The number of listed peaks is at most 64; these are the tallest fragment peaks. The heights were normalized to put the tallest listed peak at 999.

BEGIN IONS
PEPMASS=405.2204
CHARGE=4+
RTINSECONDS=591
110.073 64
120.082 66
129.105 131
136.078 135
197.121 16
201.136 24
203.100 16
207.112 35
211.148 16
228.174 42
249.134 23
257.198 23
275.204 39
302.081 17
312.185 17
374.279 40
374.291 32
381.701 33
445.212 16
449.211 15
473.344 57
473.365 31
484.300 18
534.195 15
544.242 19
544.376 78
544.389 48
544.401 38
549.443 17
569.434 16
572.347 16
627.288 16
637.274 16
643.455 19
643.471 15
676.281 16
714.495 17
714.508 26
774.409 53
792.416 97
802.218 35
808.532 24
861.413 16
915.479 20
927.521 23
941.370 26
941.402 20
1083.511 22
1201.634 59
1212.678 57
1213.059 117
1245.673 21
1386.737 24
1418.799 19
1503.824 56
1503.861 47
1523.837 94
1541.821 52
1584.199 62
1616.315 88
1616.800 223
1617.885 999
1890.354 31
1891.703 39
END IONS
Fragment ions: imm H 110.073; y1-H2O 129.105; imm Y 136.078; y2-H2O 257.198; y2 275.204; y3 374.279; y4 473.344; y5 544.376; y6 643.455; y7 714.495; y13 1503.824; precursor 1617.885
Candidate: NPQTHYYAVAVVKK
P(correct): 90%
PTMs: none; Theoretical neutral mass: 1616.8675 Da; Precursor mass error: -9.2 ppm; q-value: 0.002; Species: Bos taurus; Residues the ladder does not order: P2-Y7

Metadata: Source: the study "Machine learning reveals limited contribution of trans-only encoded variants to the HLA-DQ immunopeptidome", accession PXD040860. Source organism: Homo sapiens. The spectra come from peptides that were not subjected to protease digestion. Recorded on TripleTOF 5600.